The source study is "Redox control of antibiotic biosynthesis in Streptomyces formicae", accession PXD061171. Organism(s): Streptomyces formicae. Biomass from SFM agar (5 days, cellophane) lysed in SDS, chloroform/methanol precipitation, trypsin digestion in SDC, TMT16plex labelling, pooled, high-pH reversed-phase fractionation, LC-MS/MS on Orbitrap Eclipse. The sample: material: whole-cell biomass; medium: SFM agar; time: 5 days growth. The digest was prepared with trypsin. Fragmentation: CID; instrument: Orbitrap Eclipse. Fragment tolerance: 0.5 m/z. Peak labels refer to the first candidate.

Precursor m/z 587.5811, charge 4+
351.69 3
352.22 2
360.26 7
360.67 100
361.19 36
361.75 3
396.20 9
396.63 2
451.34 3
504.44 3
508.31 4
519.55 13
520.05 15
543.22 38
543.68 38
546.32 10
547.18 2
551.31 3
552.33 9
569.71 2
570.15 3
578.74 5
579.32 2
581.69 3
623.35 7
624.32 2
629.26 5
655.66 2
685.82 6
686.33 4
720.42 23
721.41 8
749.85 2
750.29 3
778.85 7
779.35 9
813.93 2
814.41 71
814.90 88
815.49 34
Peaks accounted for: y4++ at 360.67 | b13++ at 814.90 | y4 at 720.42 | b12++ at 779.35 | y5++ at 396.20 | y4 isotope at 721.41 | y3 at 623.35 | y2 at 508.31 | y1 at 451.34 | y3 isotope at 624.32
Candidates:
  (+304.21)-AAATHYLLGPAWAPDGK(+304.21) (90%)
Molecular formula: C97[13C]14H169N23[15N]4O28
Precursor error: -1.2 ppm
Matched intensity: 43%
Bond coverage: 5 of 16
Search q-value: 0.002
Protein match: TolB protein (KY5_0227c, A0A291Q171)
Protein positions: 405-421
Species: Streptomyces formicae
Measured neutral mass: 2346.295 Da
Order taken from the database: A1-W12